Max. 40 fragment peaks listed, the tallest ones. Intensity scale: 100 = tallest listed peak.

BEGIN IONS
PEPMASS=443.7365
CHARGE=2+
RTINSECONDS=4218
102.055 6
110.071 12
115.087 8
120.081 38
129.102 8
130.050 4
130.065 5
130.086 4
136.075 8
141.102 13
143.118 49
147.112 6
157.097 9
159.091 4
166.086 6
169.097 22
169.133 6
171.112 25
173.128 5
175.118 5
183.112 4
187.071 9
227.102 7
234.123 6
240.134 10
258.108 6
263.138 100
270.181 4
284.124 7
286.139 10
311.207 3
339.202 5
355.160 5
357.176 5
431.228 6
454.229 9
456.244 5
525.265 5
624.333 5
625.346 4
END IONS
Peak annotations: 166.086 y1 +F, 263.138 y2 +P, 431.228 y4 +PA, 171.112 b2 +AV, 270.181 b3 +V, 456.244 b5 +GE, 624.333 b7 +PA, 143.118 a2, 129.102 internal VG-CO, 141.102 internal PA-CO, 157.097 internal VG, 169.097 internal PA, 187.071 internal GE, 227.102 internal EP, 284.124 internal GEP, 286.139 internal VGE, 355.160 internal GEPA, 102.055 immonium E, 120.081 immonium F
First choice: AVVGEPAPF
How sure: 98%
Backbone bonds with an ion: 5 of 8 | Observed mass: 885.458 Da | Termini: one end was not made by the enzyme

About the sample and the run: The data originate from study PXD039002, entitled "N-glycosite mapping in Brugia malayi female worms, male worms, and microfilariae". Biological source: Brugia malayi. The sample: material: microfilariae; time: microfilariae; treatment: PNGase F deglycosylation in 18O water; extract: total tryptic peptides (no enrichment). Protease used: trypsin. Fragmentation by HCD; spectra measured on Q Exactive.